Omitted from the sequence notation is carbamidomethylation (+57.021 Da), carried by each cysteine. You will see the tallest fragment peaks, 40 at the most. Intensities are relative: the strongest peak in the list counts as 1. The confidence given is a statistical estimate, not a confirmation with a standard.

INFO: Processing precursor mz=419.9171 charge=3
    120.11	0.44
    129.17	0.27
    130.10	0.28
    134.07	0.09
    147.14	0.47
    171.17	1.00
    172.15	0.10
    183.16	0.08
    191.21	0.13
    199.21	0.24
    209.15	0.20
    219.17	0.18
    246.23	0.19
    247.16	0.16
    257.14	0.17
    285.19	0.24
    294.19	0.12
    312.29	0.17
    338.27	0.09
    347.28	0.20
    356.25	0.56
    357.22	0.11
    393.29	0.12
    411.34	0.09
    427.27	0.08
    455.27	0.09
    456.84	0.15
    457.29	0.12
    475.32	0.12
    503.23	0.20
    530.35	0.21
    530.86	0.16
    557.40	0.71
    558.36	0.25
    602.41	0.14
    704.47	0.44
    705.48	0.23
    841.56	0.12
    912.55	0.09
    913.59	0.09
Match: VVFAHFPITVK
Assignment confidence: confident, 99%
Modified residues: none | Formula: C63H96N14O13 | Monoisotopic mass: 1256.7281 Da | Matched intensity: 58% | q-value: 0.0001 | Residues the ladder does not order: P7-I8
Peak identities: 120.11 [imm F], 129.17 [y1-H2O+], 130.10 [y1-NH3+], 147.14 [y1+], 171.17 [a2+], 199.21 [b2+], 246.23 [y2+], 347.28 [y3+], 530.35 [y9++], 557.40 [y5+], 558.36 [y5+ isotope], 704.47 [y6+], 705.48 [y6+ isotope], 841.56 [y7+], 912.55 [y8+]

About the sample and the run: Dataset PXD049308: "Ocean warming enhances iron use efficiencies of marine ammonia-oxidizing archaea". The biological material was derived from Nitrosopumilus maritimus SCM1. Sample conditions: strain: SCM1; material: whole cells; medium: trace metal clean medium with 1 mM ammonia. Protease: trypsin. Acquisition instrument: Orbitrap Fusion. Expect fragment mass errors of up to 0.5 m/z.